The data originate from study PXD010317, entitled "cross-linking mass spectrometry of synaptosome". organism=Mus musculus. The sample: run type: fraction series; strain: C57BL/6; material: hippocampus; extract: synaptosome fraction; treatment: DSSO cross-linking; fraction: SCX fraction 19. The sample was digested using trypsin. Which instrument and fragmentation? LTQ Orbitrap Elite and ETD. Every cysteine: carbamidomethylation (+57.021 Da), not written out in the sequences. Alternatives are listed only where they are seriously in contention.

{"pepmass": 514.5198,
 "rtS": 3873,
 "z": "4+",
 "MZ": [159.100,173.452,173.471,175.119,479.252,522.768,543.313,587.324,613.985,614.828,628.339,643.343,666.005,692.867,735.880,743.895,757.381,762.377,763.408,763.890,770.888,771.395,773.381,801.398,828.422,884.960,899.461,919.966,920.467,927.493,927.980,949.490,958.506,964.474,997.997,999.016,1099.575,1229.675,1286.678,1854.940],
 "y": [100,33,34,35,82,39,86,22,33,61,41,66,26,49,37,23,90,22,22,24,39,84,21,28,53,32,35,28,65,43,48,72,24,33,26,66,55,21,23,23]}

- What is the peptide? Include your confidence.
    LSDPGVGQGALSREERVER	very high, 99%

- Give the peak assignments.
  159.100 = z1; 175.119 = y1; 479.252 = z7²⁺; 522.768 = z8²⁺; 543.313 = z4; 614.828 = z10²⁺; 628.339 = c13²⁺; 643.343 = c7; 692.867 = c14²⁺; 735.880 = z13²⁺; 757.381 = c15²⁺; 771.395 = c8; 801.398 = z6; 828.422 = c9; 884.960 = c17²⁺; 899.461 = c10; 919.966 = z17²⁺; 949.490 = c18²⁺; 958.506 = z7+H; 1099.575 = c12; 1286.678 = z11+H; 1854.940 = y17

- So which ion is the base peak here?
  m/z 159.100 is labelled z1, which refers to the last residue (R), charge 1+.

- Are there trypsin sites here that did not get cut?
  Yes: after R13 and R16 (2 in all).